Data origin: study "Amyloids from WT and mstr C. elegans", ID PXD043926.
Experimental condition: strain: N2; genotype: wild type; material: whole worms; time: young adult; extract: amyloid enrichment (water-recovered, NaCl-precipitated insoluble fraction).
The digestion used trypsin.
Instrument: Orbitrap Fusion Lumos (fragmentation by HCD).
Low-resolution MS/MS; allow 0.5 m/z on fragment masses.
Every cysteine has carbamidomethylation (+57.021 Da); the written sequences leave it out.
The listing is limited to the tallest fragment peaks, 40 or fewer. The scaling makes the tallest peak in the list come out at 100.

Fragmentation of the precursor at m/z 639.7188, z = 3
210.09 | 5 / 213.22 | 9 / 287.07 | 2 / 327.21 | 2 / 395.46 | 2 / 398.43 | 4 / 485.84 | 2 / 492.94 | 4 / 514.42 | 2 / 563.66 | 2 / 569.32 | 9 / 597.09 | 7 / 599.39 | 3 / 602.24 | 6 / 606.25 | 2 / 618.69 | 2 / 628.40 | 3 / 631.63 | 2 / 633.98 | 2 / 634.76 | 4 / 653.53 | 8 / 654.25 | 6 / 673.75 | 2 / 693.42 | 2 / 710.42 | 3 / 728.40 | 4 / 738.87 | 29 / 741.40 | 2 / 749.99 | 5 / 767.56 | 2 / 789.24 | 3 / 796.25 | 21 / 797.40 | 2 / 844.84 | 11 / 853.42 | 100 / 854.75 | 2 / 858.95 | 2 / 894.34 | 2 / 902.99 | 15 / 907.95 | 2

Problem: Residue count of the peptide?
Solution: Peptide length = 17 residues.

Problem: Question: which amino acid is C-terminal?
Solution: R, arginine.

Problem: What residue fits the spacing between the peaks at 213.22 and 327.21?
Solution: Gap of 113.99 observed, consistent with residue mass 114.04 for asparagine (N).

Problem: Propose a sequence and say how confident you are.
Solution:
1. LVNDGLIIRKPVTVHSR - very high, 99%

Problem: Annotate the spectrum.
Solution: 599.39 [y5], 597.09 [y10^2], 653.53 [y11^2], 738.87 [y13^2], 796.25 [y14^2], 853.42 [y15^2], 569.32 [y15^3], 902.99 [y16^2], 213.22 [b2], 327.21 [b3], 844.84 [y15-NH3^2]

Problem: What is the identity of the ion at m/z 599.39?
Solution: m/z 599.39 is identified as y5, representing the last 5 residues (TVHSR), charge 1+.

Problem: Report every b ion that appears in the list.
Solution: b2 and b3.

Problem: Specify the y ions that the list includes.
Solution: y5, y10, y11, y13, y14, y15 and y16.